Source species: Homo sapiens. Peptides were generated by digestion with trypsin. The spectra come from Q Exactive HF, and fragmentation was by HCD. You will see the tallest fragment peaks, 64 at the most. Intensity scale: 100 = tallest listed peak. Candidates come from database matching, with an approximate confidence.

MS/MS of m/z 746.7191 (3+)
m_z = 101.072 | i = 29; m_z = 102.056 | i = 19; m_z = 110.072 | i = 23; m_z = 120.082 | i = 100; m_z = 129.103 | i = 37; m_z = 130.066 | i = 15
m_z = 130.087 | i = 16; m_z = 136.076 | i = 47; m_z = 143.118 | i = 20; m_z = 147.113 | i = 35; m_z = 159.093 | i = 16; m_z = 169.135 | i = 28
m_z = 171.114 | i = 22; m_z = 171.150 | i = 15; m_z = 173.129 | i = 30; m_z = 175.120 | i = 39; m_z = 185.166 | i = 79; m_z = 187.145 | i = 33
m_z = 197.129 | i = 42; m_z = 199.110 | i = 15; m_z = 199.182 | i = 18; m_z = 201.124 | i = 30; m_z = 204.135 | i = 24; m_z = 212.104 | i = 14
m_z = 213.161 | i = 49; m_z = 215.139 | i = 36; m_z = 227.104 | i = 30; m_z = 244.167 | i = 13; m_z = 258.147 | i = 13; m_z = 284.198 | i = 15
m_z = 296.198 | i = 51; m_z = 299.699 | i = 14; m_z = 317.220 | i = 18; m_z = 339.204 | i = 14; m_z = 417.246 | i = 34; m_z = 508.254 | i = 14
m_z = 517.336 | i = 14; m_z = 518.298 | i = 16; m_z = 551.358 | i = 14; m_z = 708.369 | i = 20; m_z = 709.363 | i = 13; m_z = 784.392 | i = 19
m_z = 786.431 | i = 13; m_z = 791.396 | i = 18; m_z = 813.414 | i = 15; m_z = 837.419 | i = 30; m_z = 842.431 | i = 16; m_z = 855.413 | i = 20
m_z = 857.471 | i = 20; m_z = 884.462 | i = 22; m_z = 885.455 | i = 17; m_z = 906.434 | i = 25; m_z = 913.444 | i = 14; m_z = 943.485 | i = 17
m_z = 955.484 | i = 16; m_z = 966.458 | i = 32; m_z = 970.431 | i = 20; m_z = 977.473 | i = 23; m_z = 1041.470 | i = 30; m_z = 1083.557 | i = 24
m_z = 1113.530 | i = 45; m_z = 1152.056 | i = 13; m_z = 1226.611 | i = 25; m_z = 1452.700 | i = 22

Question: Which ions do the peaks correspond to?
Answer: imm(E) (102.056), imm(F) (120.082), y1-H2O (129.103), y1-NH3 (130.087), y1 (147.113), imm(W) (159.093), a2 (185.166), b2 (213.161), internal-VAS (258.147), b3 (284.198), y4 (417.246), y5 (518.298), y6 (708.369), b8 (786.431), y7 (837.419), y8 (966.458), y9 (1113.530), y10 (1226.611), y12 (1452.700)

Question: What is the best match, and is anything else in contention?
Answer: IVASTLSNPELFEEW(kyn)TGNVK [good, 90%]

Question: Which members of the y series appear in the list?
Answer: y1, y4, y5, y6, y7, y8, y9, y10 and y12.